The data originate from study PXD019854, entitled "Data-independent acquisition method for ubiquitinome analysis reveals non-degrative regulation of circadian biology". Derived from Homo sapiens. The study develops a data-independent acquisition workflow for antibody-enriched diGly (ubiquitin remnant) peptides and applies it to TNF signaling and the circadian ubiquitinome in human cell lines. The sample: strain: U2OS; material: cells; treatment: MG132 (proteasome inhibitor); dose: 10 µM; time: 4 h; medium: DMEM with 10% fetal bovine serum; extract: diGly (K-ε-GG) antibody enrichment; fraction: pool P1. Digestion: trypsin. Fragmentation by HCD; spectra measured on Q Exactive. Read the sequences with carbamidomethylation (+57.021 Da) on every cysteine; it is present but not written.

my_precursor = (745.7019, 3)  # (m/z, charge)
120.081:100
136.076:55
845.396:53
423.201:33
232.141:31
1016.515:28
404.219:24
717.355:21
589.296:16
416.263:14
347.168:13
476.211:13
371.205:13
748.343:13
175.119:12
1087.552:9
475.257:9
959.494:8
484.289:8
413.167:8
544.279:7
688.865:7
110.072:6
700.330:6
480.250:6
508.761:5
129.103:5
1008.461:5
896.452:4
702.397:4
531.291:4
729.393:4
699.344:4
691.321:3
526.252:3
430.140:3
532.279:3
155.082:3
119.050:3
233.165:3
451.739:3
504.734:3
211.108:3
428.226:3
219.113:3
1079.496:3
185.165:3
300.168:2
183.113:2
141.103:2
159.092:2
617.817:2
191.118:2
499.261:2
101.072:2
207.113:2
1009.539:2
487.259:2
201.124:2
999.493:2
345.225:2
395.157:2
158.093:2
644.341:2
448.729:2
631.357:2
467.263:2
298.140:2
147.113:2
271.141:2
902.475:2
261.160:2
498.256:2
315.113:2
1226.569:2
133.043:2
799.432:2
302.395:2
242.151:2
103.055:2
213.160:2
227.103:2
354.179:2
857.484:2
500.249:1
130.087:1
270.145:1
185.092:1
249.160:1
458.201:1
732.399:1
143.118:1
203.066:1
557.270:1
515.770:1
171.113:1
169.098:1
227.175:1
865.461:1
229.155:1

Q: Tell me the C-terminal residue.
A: It is arginine (R).

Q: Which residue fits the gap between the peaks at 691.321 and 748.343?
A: The separation is 57.022, consistent with glycine (G) at residue mass 57.021.

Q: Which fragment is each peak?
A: 175.12 is y(1); 345.23 is y(3); 416.26 is y(4); 531.29 is y(5); 691.32 is y(6); 748.34 is y(7); 845.40 is y(8); 423.20 is y(8)^2; 1008.46 is y(9); 504.73 is y(9)^2; 1079.50 is y(10); 1226.57 is y(11); 211.11 is b(2); 298.14 is b(3); 413.17 is b(4); 526.25 is b(5); 896.45 is b(7); 448.73 is b(7)^2; 1009.54 is b(8); 158.09 is y(1)-NH3; 395.16 is b(4)-H2O; 183.11 is a(2); 270.15 is a(3); 498.26 is a(5); 143.12 is GI-CO internal; 155.08 is PG internal; 171.11 is GI internal; 191.12 is FA-CO internal; 203.07 is SD internal; 219.11 is FA internal; 233.17 is LF-CO internal; 242.15 is QL internal; 261.16 is LF internal; 315.11 is PGC internal; 371.21 is K(gg)Q internal; 430.14 is PGCD internal; 484.29 is LK(gg)Q internal; 631.36 is K(gg)QLF internal; 101.07 is imm. Q; 120.08 is imm. F; 133.04 is imm. C(cam); 136.08 is imm. Y

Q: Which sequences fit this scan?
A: (pyro)-QVSDLK(gg)QLFAYPGCDAGIR, probability 0.99

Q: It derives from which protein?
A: Lipopolysaccharide-responsive and beige-like anchor protein (LRBA, P50851), residues 2807 to 2825.

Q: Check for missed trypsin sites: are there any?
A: None.

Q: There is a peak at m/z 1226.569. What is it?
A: Ion: y(11). m/z: 1226.569. Corresponds to the last 11 residues (FAYPGCDAGIR), charge 1+.